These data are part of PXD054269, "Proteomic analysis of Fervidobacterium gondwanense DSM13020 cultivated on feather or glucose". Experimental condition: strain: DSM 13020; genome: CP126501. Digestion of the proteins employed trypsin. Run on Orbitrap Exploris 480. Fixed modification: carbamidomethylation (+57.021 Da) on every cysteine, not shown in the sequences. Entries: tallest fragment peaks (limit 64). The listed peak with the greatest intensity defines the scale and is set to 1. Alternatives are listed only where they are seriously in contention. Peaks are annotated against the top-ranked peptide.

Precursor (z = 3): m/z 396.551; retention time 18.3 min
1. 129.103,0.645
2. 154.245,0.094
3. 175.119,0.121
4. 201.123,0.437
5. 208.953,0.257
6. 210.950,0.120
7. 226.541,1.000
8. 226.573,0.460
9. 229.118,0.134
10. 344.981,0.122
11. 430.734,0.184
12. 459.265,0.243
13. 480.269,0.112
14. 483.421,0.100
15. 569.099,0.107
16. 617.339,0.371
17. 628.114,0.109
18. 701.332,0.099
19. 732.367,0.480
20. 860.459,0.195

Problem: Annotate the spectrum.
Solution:
175.119,y(1)
459.265,y(4)
617.339,y(6)
732.367,y(7)
860.459,y(8)
430.734,y(8) 2+
480.269,y(9) 2+
229.118,b(2)
201.123,a(2)

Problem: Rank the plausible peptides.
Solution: VEVKDSAGNLR (confident)

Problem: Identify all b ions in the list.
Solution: b2.